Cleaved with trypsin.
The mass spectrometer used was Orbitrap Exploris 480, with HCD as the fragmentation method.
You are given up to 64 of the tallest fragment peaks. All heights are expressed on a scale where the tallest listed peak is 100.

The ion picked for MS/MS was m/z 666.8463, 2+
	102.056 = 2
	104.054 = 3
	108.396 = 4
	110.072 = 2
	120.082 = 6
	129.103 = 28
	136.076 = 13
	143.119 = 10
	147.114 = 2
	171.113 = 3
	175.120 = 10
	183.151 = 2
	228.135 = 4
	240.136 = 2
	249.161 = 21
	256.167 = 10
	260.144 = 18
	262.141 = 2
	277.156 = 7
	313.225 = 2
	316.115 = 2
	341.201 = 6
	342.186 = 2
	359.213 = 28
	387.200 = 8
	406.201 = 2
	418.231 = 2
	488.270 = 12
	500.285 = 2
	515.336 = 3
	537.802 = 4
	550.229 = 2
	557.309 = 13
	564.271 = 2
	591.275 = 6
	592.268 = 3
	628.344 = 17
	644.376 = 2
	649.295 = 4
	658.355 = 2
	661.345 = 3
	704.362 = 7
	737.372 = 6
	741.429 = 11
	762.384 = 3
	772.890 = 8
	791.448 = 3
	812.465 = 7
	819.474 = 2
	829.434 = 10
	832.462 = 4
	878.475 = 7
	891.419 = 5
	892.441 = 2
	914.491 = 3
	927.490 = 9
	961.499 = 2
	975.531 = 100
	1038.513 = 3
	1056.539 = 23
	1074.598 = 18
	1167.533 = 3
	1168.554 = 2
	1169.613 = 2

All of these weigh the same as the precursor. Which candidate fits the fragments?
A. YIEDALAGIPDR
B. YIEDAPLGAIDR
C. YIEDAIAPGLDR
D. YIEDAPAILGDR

Best fit: A

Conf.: 0.99
What each peak is:
175.120 y1
387.200 y3
500.285 y4
557.309 y5
628.344 y6
741.429 y7
812.465 y8
927.490 y9
1056.539 y10
1169.613 y11
277.156 b2
406.201 b3
592.268 b5
1038.513 y10-H2O
249.161 a2
564.271 a5
256.167 internal ALA
316.115 internal EDA
102.056 imm(E)
136.076 imm(Y)
Probably mixed in: RYDDVLEFEKLSAEER (3+, m/z 667.00): b4 550.229, y5 591.275, b5 649.295, y6 704.362, b6 762.384, y7 832.462, b7 891.419, y8 961.499, b9 1167.533